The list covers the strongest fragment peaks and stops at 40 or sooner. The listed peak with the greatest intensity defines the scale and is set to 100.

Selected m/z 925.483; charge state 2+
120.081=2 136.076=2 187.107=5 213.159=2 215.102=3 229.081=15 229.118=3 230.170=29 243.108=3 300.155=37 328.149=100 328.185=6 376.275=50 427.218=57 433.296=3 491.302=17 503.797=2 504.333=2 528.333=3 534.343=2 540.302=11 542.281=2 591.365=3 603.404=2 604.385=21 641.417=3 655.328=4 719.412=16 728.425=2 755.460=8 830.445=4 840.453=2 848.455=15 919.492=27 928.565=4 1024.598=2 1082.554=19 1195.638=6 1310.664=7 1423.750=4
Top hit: (+42.01)-ADVVLDLYAEDLDK(+229.16)
Reliability: 99%
Close rivals: none close
Modifications: acetylation on the N-terminus and a TMT 6/10/11-plex tag on K14 | Calculated mass: 1848.9560 Da | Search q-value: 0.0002 | Protein's organism: Drosophila melanogaster | Neutral mass: 1848.951 Da
Interpreted peaks: 136.076: imm(Y); 187.107: int DV-CO; 213.159: int VL; 215.102: int DV; 229.081: b_2; 229.118: int LD; 230.170: intact tag; 300.155: a_3; 328.149: b_3; 328.185: int VLD; 376.275: y_1; 427.218: b_4; 491.302: y_2; 540.302: b_5; 604.385: y_3; 655.328: b_6; 719.412: y_4; 830.445: y_5-H2O; 848.455: y_5; 919.492: y_6; 1082.554: y_7; 1195.638: y_8; 1310.664: y_9; 1423.750: y_10

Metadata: The sample derives from Drosophila melanogaster. Experimental condition: run type: fraction series; strain: w1118; material: thorax (skeletal muscle), male; mixed conditions: age 1 week and 8 weeks; fraction: 1. Enzyme used for proteolysis: trypsin. MS instrument: Orbitrap Fusion | fragmentation: HCD.